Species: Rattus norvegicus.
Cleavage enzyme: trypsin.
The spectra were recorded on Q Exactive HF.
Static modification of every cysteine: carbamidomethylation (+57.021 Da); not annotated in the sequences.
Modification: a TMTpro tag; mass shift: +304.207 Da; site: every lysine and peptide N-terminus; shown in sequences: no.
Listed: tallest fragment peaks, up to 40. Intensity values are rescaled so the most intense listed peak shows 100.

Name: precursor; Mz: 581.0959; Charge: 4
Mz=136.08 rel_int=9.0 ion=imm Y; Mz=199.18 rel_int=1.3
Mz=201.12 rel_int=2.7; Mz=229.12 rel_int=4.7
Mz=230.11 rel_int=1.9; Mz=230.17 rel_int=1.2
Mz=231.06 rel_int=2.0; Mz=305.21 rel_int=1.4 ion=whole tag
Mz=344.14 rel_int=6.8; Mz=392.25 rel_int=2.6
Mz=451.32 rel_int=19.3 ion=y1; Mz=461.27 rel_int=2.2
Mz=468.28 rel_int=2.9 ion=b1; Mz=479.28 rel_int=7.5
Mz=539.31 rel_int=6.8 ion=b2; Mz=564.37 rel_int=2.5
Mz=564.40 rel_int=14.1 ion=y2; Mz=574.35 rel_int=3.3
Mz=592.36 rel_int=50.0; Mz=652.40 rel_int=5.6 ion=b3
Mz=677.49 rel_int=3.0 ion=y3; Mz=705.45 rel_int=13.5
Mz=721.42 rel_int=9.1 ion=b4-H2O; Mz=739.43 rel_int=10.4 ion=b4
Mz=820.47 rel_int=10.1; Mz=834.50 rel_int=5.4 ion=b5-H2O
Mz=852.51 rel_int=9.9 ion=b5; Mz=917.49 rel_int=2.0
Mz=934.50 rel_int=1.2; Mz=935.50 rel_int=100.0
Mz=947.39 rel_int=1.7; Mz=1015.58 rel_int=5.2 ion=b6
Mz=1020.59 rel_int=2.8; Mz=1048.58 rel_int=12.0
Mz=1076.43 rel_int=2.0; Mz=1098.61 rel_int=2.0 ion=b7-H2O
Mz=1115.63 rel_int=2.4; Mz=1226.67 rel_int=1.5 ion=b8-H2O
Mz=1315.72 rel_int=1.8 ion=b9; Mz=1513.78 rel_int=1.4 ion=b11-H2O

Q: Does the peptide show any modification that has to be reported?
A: No, none to report.

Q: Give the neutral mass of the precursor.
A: 2320.354 Da, which is the difference m/z − 1.00728 multiplied by 4.

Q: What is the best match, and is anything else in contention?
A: YALSLYTQATDLLIK
Confidence in the match: near certain, 99%

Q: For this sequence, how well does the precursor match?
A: The m/z should be 581.0958 in theory, so the error is +0.2 ppm.

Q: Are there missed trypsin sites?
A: It has none.

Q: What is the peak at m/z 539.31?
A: You are looking at b2 at m/z 539.31, which corresponds to the first 2 residues (YA), charge 1+.

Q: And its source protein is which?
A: Protein unc-13 homolog A (Unc13a, Q62768), residues 1509 to 1523.